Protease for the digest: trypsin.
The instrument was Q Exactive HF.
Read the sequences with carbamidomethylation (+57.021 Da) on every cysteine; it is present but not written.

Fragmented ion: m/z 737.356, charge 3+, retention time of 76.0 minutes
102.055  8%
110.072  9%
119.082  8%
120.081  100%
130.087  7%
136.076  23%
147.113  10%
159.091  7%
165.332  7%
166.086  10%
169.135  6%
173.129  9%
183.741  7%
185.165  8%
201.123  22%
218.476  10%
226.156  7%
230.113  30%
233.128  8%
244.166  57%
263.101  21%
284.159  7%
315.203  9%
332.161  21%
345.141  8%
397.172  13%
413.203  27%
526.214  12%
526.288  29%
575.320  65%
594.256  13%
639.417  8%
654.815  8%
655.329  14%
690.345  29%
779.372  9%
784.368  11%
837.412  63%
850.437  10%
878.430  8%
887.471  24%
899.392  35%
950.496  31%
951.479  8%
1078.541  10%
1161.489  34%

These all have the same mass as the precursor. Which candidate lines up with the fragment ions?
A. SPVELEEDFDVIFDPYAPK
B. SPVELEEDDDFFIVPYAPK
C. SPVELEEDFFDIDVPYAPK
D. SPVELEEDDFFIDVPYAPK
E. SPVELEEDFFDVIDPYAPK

A - SPVELEEDFDVIFDPYAPK. In terms of matched b and y ions, the counts are 14 for A, 10 for B, 10 for C, 11 for D and 11 for E.

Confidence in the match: 99%
Peak annotations: immonium F at 120.081 | y5 at 575.320 | y7 at 837.412 | y2 at 244.166 | b8 at 899.392 | b10 at 1161.489 | y8 at 950.496 | b5 at 526.288 | y6 at 690.345 | b4 at 413.203 | immonium Y at 136.076 | int. DF at 263.101 | int. PYA at 332.161 | b6 at 655.329 | b7 at 784.368 | y1 at 147.113 | y3 at 315.203 | immonium E at 102.055 | y1-NH3 at 130.087 | y2-H2O at 226.156 | b3 at 284.159